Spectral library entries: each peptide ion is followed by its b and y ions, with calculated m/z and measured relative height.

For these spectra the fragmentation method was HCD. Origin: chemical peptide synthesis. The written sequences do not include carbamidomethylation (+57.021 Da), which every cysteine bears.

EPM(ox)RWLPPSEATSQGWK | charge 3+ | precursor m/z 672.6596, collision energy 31
594.29 <999> y11(2+);
1090.52 <418> y10;
829.40 <307> b6;
1187.57 <302> y11;
993.46 <203> y9;
545.76 <137> y10(2+);
777.39 <122> y7;
706.34 <95> b12(2+);
706.35 <95> y6;
906.43 <74> y8;
605.30 <70> y5;
147.11 <68> y1;
415.20 <56> b6(2+);
390.21 <51> y3;
716.32 <43> b5;
463.73 <41> b7(2+);
518.27 <19> y4;
333.19 <18> y2;
227.10 <17> b2;
530.24 <13> b4

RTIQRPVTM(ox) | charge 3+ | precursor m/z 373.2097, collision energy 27
426.26 <999> b7(2+);
476.79 <868> b8(2+);
166.05 <685> y1;
328.20 <434> b5(2+);
267.10 <225> y2;
371.24 <113> b3;
376.73 <107> b6(2+);
258.16 <97> b2;
619.32 <48> y5;
499.30 <45> b4

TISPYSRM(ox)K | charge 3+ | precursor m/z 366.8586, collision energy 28
399.20 <999> y6(2+);
442.72 <959> y7(2+);
700.34 <629> y5;
537.28 <363> y4;
215.14 <190> b2;
797.40 <153> y6;
350.68 <130> y5(2+);
147.11 <83> y1;
450.25 <37> y3;
294.15 <29> y2;
499.26 <21> y8(2+)

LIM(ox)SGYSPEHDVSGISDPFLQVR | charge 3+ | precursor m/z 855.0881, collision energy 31
759.45 <999> y6;
227.18 <340> b2;
961.51 <261> y8;
374.21 <223> b3;
175.12 <160> y1;
1218.65 <134> y11;
380.23 <125> y6(2+);
874.48 <92> y7;
402.25 <89> y3;
898.45 <89> y16(2+);
1131.62 <88> y10;
515.33 <81> y4;
1432.64 <61> b13;
662.40 <59> y5;
785.40 <58> y14(2+);
1317.72 <56> y12;
274.19 <53> y2;
1095.53 <49> y20(2+);
941.97 <34> y17(2+);
1074.59 <32> y9;
518.26 <29> b5;
623.77 <27> b11(2+);
673.31 <23> b12(2+);
437.74 <16> y7(2+);
461.24 <13> b4

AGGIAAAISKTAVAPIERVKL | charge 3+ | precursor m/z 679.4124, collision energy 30
854.55 <999> y7;
869.53 <826> y17(2+);
427.78 <680> y7(2+);
834.01 <468> y16(2+);
925.58 <356> y8;
299.17 <314> b4;
798.50 <307> y15(2+);
370.21 <209> b5;
463.30 <204> y8(2+);
441.25 <190> b6;
706.44 <183> y13(2+);
512.28 <176> b7;
186.09 <172> b3;
1024.65 <161> y9;
762.98 <151> y14(2+);
1196.74 <133> y11;
625.37 <129> b8;
1012.58 <125> b12;
644.41 <118> y5;
1095.69 <100> y10;
757.49 <91> y6;
1111.65 <64> b13;
132.10 <63> y1;
260.20 <60> y2;
662.92 <58> y12(2+);
129.07 <53> b2;
941.54 <53> b11;
506.79 <51> b12(2+);
515.37 <51> y4;
1182.68 <49> b14;
954.59 <49> y19(2+);
983.10 <41> y20(2+);
556.33 <39> b13(2+);
1411.86 <35> y13;
840.49 <26> b10;
712.40 <26> b9;
598.87 <22> y11(2+);
591.85 <22> b14(2+);
512.83 <21> y9(2+);
420.75 <21> b10(2+);
926.07 <16> y18(2+);
1324.83 <13> y12;
889.02 <13> b19(2+);
953.07 <12> b20(2+);
839.49 <10> b18(2+);
359.27 <7> y3

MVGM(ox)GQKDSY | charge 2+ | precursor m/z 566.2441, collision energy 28
901.37 <999> y8;
231.12 <467> b2;
697.32 <251> y6;
182.08 <231> y1;
500.72 <163> y9(2+);
512.24 <142> y4;
269.11 <136> y2;
288.14 <128> b3;
1000.44 <121> y9;
451.19 <110> y8(2+);
950.41 <109> b9;
475.71 <93> b9(2+);
863.38 <85> b8;
844.35 <75> y7;
435.17 <74> b4;
432.19 <45> b8(2+);
620.25 <32> b6;
640.29 <32> y5;
422.68 <26> y7(2+);
748.35 <20> b7;
384.14 <15> y3;
349.16 <2> y6(2+)

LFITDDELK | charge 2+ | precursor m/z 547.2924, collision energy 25
833.43 <999> y7;
261.16 <619> b2;
720.34 <493> y6;
980.49 <150> y8;
619.29 <84> y5;
417.22 <68> y7(2+);
374.24 <50> b3;
490.75 <39> y8(2+);
260.20 <30> y2;
504.27 <29> y4;
475.29 <16> b4;
147.11 <13> y1;
389.24 <12> y3;
705.35 <3> b6;
590.32 <2> b5;
947.47 <1> b8;
360.67 <1> y6(2+)